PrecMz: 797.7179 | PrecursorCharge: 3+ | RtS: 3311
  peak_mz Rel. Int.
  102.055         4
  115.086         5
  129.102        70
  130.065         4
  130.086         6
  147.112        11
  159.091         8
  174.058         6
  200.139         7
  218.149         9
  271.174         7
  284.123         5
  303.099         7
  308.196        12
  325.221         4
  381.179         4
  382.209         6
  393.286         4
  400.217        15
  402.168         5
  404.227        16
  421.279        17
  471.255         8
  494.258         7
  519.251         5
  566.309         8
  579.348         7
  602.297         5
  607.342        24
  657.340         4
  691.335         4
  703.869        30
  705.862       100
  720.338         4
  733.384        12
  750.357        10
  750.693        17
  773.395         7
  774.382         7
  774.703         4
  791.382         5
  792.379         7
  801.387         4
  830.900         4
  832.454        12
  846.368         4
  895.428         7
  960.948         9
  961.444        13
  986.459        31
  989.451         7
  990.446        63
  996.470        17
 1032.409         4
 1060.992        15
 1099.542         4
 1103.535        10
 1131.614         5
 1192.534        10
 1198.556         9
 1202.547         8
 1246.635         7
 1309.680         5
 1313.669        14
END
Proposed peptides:
#1 AAKEAMEDGEIDGNKVTLDWAK (confidence 99%)
Modifications: none | Calculated monoisotopic mass: 2390.1424 Da | Explained intensity: 43% | Bond coverage: 15 of 21 | Taxon: Homo sapiens | Neutral mass: 2390.132 Da | Order taken from the database: G9-I11, G13-K15, T17-L18
Peaks accounted for:
- 102.055: immonium E
- 115.086: a2
- 129.102: y1-H2O
- 130.086: y1-NH3
- 147.112: y1
- 159.091: immonium W
- 200.139: y2-H2O
- 218.149: y2
- 271.174: b3
- 382.209: b4-H2O
- 400.217: b4
- 404.227: y3
- 471.255: b5
- 519.251: y4
- 566.309: y10²⁺
- 602.297: b6
- 733.384: y6
- 750.357: y20³⁺
- 750.693: y20³⁺ iso1
- 773.395: y14²⁺
- 830.900: y15²⁺
- 832.454: y7
- 846.368: b8
- 895.428: y16²⁺
- 960.948: y17²⁺
- 961.444: y17²⁺ iso1
- 996.470: y18²⁺
- 1060.992: y19²⁺
- 1131.614: y10
- 1246.635: y11

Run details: The sample was obtained from Homo sapiens. Sample details: extract: whole proteome; method: triplex SILAC (light/medium/heavy), basic reversed-phase fractionation, Q Exactive; silac mix: light lenalidomide 1 uM, medium lenalidomide 10 uM, heavy DMSO; fraction: 20. For digestion, trypsin was used. Tandem mass spectra were obtained by HCD.